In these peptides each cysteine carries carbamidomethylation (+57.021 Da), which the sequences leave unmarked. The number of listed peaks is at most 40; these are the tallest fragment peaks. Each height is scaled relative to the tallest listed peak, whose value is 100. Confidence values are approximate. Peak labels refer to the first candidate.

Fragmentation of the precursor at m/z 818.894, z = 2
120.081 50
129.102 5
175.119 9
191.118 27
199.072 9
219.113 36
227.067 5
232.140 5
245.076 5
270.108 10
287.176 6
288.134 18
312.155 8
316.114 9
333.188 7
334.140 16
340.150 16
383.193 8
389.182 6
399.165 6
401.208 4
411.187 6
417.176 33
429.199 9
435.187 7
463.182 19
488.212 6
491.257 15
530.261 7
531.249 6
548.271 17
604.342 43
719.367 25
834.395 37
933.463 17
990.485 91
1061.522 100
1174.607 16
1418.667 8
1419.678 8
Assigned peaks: 1061.522 y11, 990.485 y10, 120.081 F immonium, 604.342 y6, 834.395 y8, 219.113 b2, 191.118 a2, 719.367 y7, 463.182 b4, 933.463 y9, 334.140 b3, 1174.607 y12, 491.257 y5, 316.114 int. AS[+27.9949]E, 175.119 y1, 429.199 int. AS[+27.9949]EI, 1419.678 y14 iso1, 1418.667 y14, 435.187 a4, 333.188 y3, 227.067 int. S[+27.9949]E-H2O, 245.076 int. S[+27.9949]E, 232.140 y2
Sequence: FAS[+27.9949]EIAGVDDLGTTGR (highly likely)
PTMs: formylation on S3; Molecular formula: C69H109N19O27; Calculated mass: 1635.7740 Da; Cleavages seen: 13 of 15; Order not fixed by the main ion series: F1-A2, G12-T13

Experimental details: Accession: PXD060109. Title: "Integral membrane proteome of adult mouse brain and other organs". Origin (species): Mus musculus. Experimental condition: genotype: wild type; material: heart; extract: integral membrane fraction (carbonate-extracted); time: adult. The peptides result from digestion with trypsin.